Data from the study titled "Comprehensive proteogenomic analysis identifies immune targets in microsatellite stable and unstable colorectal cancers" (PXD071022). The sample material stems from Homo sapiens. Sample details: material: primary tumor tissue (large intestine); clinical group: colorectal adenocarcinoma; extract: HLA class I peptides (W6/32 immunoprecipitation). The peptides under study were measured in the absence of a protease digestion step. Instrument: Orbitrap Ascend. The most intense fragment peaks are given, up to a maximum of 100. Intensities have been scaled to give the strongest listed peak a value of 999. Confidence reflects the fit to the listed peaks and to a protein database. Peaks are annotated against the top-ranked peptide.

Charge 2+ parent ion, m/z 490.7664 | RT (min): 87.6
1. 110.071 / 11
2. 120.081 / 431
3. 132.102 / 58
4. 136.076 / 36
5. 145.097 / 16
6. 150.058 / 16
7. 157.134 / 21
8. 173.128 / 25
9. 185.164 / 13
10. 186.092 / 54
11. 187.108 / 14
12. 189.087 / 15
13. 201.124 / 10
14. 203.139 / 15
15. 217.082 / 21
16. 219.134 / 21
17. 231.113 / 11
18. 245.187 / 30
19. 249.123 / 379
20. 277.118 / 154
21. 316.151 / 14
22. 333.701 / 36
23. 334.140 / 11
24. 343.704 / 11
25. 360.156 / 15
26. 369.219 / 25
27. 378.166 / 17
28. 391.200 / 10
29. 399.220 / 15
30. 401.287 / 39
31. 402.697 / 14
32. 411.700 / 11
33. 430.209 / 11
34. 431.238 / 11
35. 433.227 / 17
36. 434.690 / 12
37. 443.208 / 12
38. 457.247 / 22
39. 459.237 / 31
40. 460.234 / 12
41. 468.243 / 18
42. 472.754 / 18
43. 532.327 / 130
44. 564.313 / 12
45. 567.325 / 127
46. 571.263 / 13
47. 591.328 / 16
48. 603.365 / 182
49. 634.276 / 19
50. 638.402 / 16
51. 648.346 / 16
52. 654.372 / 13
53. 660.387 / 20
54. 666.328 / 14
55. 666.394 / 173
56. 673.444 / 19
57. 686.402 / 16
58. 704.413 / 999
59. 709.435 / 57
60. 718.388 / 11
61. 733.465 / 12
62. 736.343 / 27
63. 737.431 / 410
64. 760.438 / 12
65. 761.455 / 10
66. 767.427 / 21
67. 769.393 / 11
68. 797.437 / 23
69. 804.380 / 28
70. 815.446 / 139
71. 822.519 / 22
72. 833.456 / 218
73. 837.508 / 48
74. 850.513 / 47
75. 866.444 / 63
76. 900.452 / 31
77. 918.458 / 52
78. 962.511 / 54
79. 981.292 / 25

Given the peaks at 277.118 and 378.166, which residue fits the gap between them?
The gap is 101.048, which matches threonine (T), residue mass 101.048.

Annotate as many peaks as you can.
132.10 -> y1+ +L | 245.19 -> y2+ +L | 401.29 -> y3+ +R | 532.33 -> y4+ +M | 603.37 -> y5+ +A | 704.41 -> y6+ +T | 833.46 -> y7+ +E | 277.12 -> b2+ +FE | 378.17 -> b3+ +T | 736.34 -> b6+ +AMR | 686.40 -> y6-H2O+ | 343.70 -> y6-H2O++ | 815.45 -> y7-H2O+ | 360.16 -> b3-H2O+ | 249.12 -> a2+ | 460.23 -> TAMR internal | 120.08 -> imm(F)

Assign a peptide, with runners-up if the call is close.
1. FETAMRLL (prob. 0.99)

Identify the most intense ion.
The identity of the m/z 704.413 peak is y6+: the last 6 residues (TAMRLL), charge 1+.

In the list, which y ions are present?
y1, y2, y3, y4, y5, y6 and y7.

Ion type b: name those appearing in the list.
b2, b3 and b6.

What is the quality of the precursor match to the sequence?
That is an error of +2.2 ppm, since the calculated m/z is 490.7653.